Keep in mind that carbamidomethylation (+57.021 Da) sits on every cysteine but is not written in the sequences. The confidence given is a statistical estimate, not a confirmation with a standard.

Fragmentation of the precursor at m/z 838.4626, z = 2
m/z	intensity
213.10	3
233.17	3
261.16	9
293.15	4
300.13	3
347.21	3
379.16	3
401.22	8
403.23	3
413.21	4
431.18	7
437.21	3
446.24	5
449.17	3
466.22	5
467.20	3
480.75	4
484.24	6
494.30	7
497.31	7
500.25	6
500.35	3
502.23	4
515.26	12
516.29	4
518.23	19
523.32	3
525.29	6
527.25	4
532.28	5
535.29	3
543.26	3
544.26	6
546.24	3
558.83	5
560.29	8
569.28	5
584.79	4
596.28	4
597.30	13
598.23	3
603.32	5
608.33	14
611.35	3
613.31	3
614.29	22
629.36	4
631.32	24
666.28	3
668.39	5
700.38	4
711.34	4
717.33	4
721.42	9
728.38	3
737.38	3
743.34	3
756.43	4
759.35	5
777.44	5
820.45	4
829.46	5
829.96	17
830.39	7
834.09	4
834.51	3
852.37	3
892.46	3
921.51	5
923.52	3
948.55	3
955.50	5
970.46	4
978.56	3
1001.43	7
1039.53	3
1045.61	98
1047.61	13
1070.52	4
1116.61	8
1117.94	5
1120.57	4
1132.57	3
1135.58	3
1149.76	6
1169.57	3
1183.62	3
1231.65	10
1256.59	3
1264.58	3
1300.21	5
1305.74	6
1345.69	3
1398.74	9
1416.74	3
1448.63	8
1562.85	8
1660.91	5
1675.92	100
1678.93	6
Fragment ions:
mz,ion
233.17,a2
261.16,b2
446.24,b4
494.30,y4
543.26,b5-NH3
558.83,y11++
560.29,b5
603.32,a6
608.33,y5
613.31,b6-H2O
614.29,b6-NH3
631.32,b6
700.38,a7
711.34,b7-NH3
721.42,y6
728.38,b7
829.46,precursor-H2O++
829.96,precursor-NH3++
834.51,y7
948.55,y9
955.50,b10
1045.61,y10
1398.74,y14-NH3
1562.85,y15
1675.92,precursor
Candidate: IFANNAPGGIINFISK
P(correct): 99%
Order taken from the database: A3-N4, F13-K16

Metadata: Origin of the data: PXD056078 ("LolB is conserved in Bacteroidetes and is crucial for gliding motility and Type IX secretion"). Biological source: Flavobacterium johnsoniae. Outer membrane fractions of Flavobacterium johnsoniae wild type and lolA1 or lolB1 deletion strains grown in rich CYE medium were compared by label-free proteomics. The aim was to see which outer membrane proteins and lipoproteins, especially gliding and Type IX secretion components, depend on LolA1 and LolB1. Enzymatic digestion was performed using trypsin. Instrument | timsTOF Pro.